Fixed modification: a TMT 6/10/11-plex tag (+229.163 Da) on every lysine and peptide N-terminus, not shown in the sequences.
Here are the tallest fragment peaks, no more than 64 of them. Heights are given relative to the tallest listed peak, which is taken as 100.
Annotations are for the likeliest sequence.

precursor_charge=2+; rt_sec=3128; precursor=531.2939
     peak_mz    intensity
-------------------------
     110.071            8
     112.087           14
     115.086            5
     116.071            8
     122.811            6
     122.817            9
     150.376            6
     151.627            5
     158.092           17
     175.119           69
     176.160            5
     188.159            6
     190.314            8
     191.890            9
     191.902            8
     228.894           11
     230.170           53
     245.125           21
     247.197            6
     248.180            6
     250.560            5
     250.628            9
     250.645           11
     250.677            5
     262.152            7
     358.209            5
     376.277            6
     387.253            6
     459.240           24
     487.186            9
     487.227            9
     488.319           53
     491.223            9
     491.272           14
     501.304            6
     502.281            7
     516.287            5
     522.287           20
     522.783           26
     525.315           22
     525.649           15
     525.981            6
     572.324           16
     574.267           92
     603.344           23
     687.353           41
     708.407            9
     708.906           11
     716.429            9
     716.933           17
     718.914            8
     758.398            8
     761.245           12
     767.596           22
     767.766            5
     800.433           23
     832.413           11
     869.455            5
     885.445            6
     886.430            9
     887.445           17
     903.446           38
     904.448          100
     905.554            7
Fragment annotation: y1 (175.119), y2 (262.152), y4 (488.319), y5 (603.344), b2 (459.240), b3 (574.267), b4 (687.353), b5 (800.433), y1-NH3 (158.092), y2-NH3 (245.125), y3-NH3 (358.209), b6-H2O (869.455), precursor-H2O^2 (522.287), precursor-NH3^2 (522.783), Imm-R-NH3 (112.087), tag ion (230.170)
Proposed peptide: NDDILSR
Confidence: 95%
Elemental formula: C41[13C]4H77N12[15N]O16; Precursor error: +1.6 ppm; Cleavages seen: 5 of 6; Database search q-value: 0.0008; From protein: 2-dehydro-3-deoxy-D-gluconate 5-dehydrogenase KduD (kduD, A0A0E3CKR8); Residues: 227-233; Taxon: Lacticaseibacillus rhamnosus

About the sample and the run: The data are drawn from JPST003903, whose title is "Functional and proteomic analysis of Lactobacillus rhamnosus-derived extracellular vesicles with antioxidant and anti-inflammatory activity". Source organism: Lacticaseibacillus rhamnosus. Conditions of this sample: strain: BS-Pro-8 (KCTC 15876BP); material: bacterial vesicles (extracellular vesicles and cell-derived vesicles, pooled); method: TMT 6-plex, nano-LC C18, Orbitrap Exploris 480; tmt channels: extracellular vesicles and cell-derived vesicles. Proteolytic enzyme: trypsin. Fragmentation type: HCD.